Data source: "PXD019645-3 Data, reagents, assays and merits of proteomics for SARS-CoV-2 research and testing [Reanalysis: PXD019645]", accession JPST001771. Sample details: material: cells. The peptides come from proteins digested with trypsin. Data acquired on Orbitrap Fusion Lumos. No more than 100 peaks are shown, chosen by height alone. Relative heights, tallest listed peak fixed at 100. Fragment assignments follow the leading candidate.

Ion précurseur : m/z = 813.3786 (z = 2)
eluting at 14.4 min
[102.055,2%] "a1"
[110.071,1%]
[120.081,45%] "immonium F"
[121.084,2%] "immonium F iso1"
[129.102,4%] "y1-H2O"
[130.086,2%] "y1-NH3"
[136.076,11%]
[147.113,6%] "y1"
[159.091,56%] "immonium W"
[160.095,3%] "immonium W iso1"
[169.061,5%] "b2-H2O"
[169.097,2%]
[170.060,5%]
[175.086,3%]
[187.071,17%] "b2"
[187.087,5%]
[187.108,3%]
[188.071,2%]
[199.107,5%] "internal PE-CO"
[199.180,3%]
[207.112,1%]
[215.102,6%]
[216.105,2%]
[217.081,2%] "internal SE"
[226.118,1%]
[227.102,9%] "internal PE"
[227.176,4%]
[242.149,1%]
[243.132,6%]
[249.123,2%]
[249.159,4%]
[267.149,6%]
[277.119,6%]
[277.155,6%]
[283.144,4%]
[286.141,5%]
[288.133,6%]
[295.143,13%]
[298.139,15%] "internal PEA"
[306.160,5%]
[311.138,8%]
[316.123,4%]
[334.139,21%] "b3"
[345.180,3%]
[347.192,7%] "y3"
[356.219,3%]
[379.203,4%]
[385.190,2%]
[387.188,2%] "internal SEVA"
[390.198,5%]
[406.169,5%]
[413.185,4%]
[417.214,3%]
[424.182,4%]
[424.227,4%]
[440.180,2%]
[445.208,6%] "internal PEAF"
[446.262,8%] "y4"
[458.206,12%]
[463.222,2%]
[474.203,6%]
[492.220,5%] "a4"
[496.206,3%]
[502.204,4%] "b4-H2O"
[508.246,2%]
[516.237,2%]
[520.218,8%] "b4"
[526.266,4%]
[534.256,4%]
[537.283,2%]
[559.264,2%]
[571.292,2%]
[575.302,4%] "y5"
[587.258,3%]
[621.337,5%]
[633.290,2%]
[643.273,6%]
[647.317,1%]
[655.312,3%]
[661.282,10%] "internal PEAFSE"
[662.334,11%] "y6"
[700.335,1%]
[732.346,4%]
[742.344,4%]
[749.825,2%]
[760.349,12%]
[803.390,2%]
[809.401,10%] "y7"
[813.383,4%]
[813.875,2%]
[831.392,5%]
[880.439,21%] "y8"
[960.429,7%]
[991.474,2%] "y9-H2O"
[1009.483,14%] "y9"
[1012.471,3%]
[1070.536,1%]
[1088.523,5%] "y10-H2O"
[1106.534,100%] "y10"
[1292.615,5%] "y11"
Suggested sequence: EGFWPEAFSEVAEK, firm
Modified residues: none
Elemental formula: C76H104N16O24
Monoisotopic mass: 1624.7409 Da
Precursor mass error: +1.1 ppm
Intensity explained: 60%
Cleavages seen: 11 of 13
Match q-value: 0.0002
Neutral mass: 1624.743 Da